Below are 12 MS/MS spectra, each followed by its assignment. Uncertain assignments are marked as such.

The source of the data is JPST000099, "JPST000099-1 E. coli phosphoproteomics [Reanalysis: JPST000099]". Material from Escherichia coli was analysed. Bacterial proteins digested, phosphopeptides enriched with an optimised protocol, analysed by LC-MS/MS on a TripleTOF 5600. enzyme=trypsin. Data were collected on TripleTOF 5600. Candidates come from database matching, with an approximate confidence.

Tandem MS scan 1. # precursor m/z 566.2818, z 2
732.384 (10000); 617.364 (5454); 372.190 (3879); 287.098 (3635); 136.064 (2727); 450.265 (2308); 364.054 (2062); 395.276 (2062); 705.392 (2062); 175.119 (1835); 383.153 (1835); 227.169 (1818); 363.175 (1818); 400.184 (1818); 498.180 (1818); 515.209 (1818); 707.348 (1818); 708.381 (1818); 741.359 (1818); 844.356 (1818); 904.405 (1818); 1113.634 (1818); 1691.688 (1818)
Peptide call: N[+0.9840]GNIDLTDLR 85%
Chemical formula: C46H78N14O19; Bond coverage: 5 of 9; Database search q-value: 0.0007; Source protein: Glycine dehydrogenase (decarboxylating) (gcvP, Q8XD33); Residues: 627-636; Observed mass: 1130.549 Da
Fragment annotation:
* 732.38 = y6
* 617.36 = y5
* 372.19 = a4
* 287.10 = b3
* 175.12 = y1
* 383.15 = b4-NH3
* 400.18 = b4
* 498.18 = b5-NH3
* 515.21 = b5
* 844.36 = b8

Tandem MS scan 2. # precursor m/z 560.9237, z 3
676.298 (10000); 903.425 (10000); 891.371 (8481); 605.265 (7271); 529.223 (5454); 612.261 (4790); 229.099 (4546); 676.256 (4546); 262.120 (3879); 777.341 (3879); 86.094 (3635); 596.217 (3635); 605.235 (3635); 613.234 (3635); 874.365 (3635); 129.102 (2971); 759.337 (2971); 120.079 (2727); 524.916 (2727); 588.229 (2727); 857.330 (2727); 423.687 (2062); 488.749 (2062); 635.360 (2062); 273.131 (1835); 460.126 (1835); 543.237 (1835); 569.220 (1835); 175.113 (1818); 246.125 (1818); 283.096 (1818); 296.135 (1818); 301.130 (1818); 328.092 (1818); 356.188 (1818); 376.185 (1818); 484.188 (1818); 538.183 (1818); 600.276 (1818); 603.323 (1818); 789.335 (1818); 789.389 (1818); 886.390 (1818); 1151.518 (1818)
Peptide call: NNNWTFNLANDDNK picked at isotope +1 80%
Observed mass: 1679.749 Da (M+1 peak)
Fragment annotation:
* 676.30 = y6
* 903.43 = y8
* 891.37 = b7
* 605.27 = y5
* 529.22 = b4
* 612.26 = b5-H2O
* 229.10 = b2
* 262.12 = internal-FN
* 777.34 = b6
* 86.09 = immonium L/I
* 613.23 = b5-NH3
* 874.37 = b7-NH3
* 129.10 = y1-H2O
* 759.34 = b6-H2O
* 120.08 = immonium F
* 588.23 = y5-NH3
* 376.19 = y3
* 789.39 = y7
* 886.39 = y8-NH3

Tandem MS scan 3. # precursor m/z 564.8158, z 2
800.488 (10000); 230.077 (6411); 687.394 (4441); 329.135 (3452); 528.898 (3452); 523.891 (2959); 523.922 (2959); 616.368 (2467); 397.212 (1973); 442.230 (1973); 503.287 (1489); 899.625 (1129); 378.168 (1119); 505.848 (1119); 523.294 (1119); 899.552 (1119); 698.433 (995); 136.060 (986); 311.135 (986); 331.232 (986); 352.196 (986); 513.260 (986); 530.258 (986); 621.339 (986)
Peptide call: N[+0.9840]NVLALGDLAK 55%; NN[+0.9840]VLALGDLAK 45%
Source protein: Probable hydrolase YcaC (ycaC, P21367); Residues: 38-48; Observed mass: 1127.617 Da
Fragment annotation for the leading candidate:
* 800.49 = y8
* 230.08 = b2
* 687.39 = y7
* 616.37 = y6
* 442.23 = b4
* 503.29 = y5
* 899.55 = y9
* 311.14 = b3-H2O
* 331.23 = y3
* 513.26 = b5

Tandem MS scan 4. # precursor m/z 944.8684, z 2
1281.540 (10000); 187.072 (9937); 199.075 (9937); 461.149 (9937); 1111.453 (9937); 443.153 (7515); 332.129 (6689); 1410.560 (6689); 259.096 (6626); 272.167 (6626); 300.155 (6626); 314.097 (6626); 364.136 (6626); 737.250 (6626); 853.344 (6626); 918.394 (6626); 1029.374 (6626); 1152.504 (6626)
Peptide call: DAISAM[+15.9949]W[+3.9949]DELEEDSEE 35%
Observed mass: 1887.722 Da
Fragment annotation:
* 1281.54 = b11
* 187.07 = b2
* 461.15 = y4-H2O
* 1410.56 = b12
* 259.10 = y2-H2O
* 300.16 = b3
* 364.14 = y3
* 737.25 = y6
* 1152.50 = b10

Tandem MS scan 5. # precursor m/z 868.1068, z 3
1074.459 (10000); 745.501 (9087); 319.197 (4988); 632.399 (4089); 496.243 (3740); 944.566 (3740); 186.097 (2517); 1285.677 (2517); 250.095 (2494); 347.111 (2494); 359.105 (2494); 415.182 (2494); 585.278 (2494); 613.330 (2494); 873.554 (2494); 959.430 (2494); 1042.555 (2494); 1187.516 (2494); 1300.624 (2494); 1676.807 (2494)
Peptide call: VN[+0.9840]GELVDAC[+57.0215]DLIENDAQLSIITAK 85%
Chemical formula: C110H184N28O42S; Bond coverage: 10 of 23; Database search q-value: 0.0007; Source protein: Threonine--tRNA ligase (thrS, Q8XE27); Residues: 40-63; Observed mass: 2601.299 Da
Fragment annotation:
* 1074.46 = b10
* 745.50 = y7
* 319.20 = y3
* 632.40 = y6
* 496.24 = b5-H2O
* 944.57 = y9
* 1285.68 = y12-NH3
* 613.33 = b6
* 873.55 = y8
* 959.43 = b9
* 1187.52 = b11
* 1300.62 = b12

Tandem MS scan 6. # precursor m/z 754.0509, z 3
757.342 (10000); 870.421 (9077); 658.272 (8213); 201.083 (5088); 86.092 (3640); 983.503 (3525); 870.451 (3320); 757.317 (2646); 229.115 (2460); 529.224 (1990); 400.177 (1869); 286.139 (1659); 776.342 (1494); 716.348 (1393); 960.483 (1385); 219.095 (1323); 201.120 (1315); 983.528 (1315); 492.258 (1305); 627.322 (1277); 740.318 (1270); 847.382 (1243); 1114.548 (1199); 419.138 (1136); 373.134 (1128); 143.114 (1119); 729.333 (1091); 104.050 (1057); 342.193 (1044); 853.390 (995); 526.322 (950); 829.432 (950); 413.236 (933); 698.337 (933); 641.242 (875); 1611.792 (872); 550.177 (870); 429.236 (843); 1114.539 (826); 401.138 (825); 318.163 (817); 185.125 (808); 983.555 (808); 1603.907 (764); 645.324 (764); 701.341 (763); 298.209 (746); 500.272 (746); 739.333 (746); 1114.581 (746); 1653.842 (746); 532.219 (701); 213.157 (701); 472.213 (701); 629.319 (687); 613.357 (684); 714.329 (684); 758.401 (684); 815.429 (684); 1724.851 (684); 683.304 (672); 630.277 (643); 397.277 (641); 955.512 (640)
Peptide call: [+57.0215]-IDNEEVLIMSESDILAIVEA 75%
Observed mass: 2259.131 Da
Fragment annotation:
* 757.34 = b6
* 870.42 = b7
* 658.27 = b5
* 983.50 = b8
* 529.22 = b4
* 400.18 = b3
* 286.14 = b2
* 219.10 = y2
* 740.32 = b6-NH3
* 1114.55 = b9
* 419.14 = internal-SESD
* 373.13 = internal-NEE
* 853.39 = b7-NH3
* 413.24 = y4-H2O
* 641.24 = b5-NH3
* 429.24 = internal-SDIL
* 318.16 = y3
* 298.21 = internal-ILA
* 739.33 = b6-H2O
* 213.16 = internal-VL
* 397.28 = internal-LAIV
* 955.51 = a8

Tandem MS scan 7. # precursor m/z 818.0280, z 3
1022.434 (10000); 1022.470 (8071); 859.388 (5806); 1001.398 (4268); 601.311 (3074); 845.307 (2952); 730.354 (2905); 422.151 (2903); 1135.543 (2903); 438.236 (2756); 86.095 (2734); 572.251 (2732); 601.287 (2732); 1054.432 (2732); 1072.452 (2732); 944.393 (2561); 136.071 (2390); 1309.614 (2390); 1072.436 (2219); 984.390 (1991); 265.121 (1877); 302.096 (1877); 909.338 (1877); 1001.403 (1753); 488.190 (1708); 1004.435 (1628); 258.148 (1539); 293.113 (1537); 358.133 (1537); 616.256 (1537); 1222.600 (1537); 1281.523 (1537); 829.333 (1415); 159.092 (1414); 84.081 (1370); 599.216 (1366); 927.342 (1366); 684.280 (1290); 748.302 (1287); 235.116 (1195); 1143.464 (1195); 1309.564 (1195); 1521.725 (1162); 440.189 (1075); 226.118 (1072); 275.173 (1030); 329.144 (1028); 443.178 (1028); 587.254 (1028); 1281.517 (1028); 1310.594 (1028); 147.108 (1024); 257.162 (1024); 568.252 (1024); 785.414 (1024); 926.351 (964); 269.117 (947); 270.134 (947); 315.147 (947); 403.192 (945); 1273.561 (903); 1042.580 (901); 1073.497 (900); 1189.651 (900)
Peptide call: N[+0.9840]GEWQNDVGAASSIYEEYYQK 95%
Chemical formula: C108H150N26O40; Bond coverage: 12 of 20; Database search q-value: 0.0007; Source protein: Spermidine/putrescine-binding periplasmic protein (potD, P0AFK9); Residues: 323-343; Observed mass: 2451.062 Da
Fragment annotation:
* 1022.43 = y7
* 859.39 = y6
* 1001.40 = b9
* 845.31 = b7
* 730.35 = y5
* 1135.54 = y8
* 438.24 = y3
* 86.10 = immonium L/I
* 601.29 = y4
* 1054.43 = b10-H2O
* 1309.61 = y10
* 1072.44 = b10
* 265.12 = internal-YE-CO
* 302.10 = b3
* 1004.44 = y7-H2O
* 258.15 = y2-NH3
* 293.11 = internal-YE
* 159.09 = immonium W
* 84.08 = immonium K-NH3
* 599.22 = b5-NH3
* 927.34 = b8-NH3
* 1143.46 = b11
* 275.17 = y2
* 329.14 = internal-NDV
* 257.16 = y2-H2O
* 926.35 = b8-H2O
* 315.15 = internal-WQ

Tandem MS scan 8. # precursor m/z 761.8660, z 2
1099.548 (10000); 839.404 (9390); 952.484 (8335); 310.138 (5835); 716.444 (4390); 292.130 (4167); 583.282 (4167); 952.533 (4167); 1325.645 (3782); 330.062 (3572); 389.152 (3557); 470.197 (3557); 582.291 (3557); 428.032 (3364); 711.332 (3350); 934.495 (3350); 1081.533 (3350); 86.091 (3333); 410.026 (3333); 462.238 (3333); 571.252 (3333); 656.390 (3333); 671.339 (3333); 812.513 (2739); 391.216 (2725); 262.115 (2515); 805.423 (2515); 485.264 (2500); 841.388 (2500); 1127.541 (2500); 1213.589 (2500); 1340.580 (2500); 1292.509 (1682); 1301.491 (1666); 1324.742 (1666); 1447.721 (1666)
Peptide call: DPQQ[+0.9840]IQQIFNQY 50%; DPQ[+0.9840]QIQQIFNQY 40%
Source protein: L-asparaginase 2 (ansB, P00805); Residues: 337-348; Observed mass: 1521.717 Da
Fragment annotation for the leading candidate:
* 1099.55 = b9
* 839.40 = b7
* 952.48 = b8
* 310.14 = y2
* 292.13 = y2-H2O
* 583.28 = b5
* 470.20 = b4
* 711.33 = b6
* 1081.53 = b9-H2O
* 571.25 = y4
* 1213.59 = b10

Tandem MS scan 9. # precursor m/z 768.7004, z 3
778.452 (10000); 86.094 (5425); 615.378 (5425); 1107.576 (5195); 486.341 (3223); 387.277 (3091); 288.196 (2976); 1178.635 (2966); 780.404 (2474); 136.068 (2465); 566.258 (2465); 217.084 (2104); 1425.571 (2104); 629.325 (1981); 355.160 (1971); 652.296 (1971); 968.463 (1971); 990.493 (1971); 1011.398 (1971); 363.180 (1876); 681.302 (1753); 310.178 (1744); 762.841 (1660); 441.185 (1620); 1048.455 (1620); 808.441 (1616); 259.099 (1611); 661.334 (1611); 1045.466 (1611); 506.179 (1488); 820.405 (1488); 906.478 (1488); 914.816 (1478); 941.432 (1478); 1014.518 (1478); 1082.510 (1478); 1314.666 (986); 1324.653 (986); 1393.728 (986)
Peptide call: LDLDTAS[+79.9663]SQLADDVYEVVLR picked at isotope +2 35%; LDLDTASS[+79.9663]QLADDVYEVVLR picked at isotope +2 30%; LDLDTAS[+79.9663]SQ[+0.9840]LADDVYEVVLR picked at isotope +1 10%; LDLDT[+79.9663]ASSQLADDVYEVVLR picked at isotope +2 10%
Source protein: Protein-export protein SecB (secB, P0AG88); Residues: 42-61; Observed mass: 2303.079 Da (M+2 peak)
Fragment annotation for the leading candidate:
* 778.45 = y6
* 86.09 = immonium L/I
* 615.38 = y5
* 1107.58 = y9
* 486.34 = y4
* 387.28 = y3
* 217.08 = internal-DT
* 1425.57 = b13
* 629.33 = b6
* 1011.40 = b9

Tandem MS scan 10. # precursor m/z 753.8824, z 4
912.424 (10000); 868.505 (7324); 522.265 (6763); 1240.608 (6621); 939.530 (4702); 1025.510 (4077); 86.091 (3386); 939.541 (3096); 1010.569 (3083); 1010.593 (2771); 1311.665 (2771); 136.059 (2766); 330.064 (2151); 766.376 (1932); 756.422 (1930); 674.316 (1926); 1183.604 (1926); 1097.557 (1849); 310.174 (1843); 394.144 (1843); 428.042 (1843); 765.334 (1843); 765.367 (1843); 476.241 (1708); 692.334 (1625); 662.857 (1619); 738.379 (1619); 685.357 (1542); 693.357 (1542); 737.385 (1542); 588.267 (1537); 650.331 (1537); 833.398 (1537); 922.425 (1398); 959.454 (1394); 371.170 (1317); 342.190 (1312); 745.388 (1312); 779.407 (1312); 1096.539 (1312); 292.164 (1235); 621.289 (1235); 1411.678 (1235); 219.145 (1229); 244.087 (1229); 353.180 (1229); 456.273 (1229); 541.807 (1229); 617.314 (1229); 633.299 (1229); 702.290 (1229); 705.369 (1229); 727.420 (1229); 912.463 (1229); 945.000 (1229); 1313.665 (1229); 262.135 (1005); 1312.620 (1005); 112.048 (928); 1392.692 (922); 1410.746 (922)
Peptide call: KVNNIGEIAAAGADMFVAGSAIFDQPDYK 90%
Chemical formula: C134H206N34O43S; Bond coverage: 15 of 28; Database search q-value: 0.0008; Source protein: Ribulose-phosphate 3-epimerase (rpe, P0AG09); Residues: 181-209; Observed mass: 3011.500 Da
Fragment annotation:
* 912.42 = y7
* 868.51 = b8
* 522.27 = y4
* 1240.61 = y11
* 939.53 = b9
* 1025.51 = y8
* 1010.57 = b10
* 1311.67 = y12
* 1183.60 = y10
* 310.17 = y2
* 765.37 = y6
* 662.86 = b14²⁺
* 738.38 = b7-NH3
* 650.33 = y5
* 779.41 = y14²⁺
* 1096.54 = y9
* 633.30 = y5-NH3
* 1392.69 = y13-H2O

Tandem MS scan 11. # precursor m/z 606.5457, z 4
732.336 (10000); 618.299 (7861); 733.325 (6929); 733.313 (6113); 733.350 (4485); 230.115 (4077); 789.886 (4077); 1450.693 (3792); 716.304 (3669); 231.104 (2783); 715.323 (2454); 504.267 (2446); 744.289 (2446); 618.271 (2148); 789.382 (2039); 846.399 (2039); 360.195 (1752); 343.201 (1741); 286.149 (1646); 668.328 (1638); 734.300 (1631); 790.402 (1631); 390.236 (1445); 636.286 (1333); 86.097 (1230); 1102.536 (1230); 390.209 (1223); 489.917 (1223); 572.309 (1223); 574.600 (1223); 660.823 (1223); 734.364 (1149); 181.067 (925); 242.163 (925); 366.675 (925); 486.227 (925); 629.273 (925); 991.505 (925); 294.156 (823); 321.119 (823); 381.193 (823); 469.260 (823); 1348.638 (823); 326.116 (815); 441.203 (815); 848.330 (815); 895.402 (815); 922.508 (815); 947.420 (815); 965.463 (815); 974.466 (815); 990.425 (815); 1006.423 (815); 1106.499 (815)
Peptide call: TQTQLQQQHLENQIN[+0.9840]NNSQR 65%; TQTQLQQQHLENQ[+0.9840]INNNSQR 10%; TQTQLQQQHLEN[+0.9840]QINNNSQR 5%
Observed mass: 2422.154 Da
Fragment annotation for the leading candidate:
* 618.30 = y5
* 733.33 = y6
* 230.12 = b2
* 1450.69 = y12-NH3
* 716.30 = y6-NH3
* 715.32 = y6-H2O
* 789.38 = b13²⁺
* 846.40 = y7
* 343.20 = internal-TQL
* 286.15 = y2-NH3
* 668.33 = b11²⁺
* 86.10 = immonium L/I
* 390.21 = y3
* 572.31 = b5
* 734.36 = y12²⁺
* 441.20 = b4-H2O
* 974.47 = y8

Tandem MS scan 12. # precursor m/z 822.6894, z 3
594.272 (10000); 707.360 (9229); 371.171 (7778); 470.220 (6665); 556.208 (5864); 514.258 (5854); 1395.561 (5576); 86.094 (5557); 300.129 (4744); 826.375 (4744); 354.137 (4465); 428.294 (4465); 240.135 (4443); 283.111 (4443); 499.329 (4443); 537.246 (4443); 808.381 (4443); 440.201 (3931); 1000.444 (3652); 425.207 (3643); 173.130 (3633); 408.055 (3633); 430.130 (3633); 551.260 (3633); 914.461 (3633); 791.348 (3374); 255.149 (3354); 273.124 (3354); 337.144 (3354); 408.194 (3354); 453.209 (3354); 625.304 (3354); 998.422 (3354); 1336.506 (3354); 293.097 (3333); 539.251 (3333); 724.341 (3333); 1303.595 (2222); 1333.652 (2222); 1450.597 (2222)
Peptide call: NGQAVGTNTIGSS[+79.9663]EAC[+57.0215]MLGGMAMK picked at isotope +1 40%; NGQAVGTNTIGS[+79.9663]SEAC[+57.0215]MLGGMAMK picked at isotope +1 30%; NGQAVGT[+79.9663]NTIGSSEAC[+57.0215]MLGGMAMK picked at isotope +1 10%; NGQAVGTNT[+79.9663]IGSSEAC[+57.0215]MLGGMAMK picked at isotope +1 5%
Observed mass: 2465.046 Da (M+1 peak)
Fragment annotation for the leading candidate:
* 594.27 = y6
* 707.36 = y7
* 371.17 = b4
* 86.09 = immonium L/I
* 300.13 = b3
* 826.38 = b9-NH3
* 354.14 = b4-NH3
* 537.25 = y5
* 453.21 = b5-NH3
* 998.42 = y9
* 724.34 = b8-H2O
* 1450.60 = b15-NH3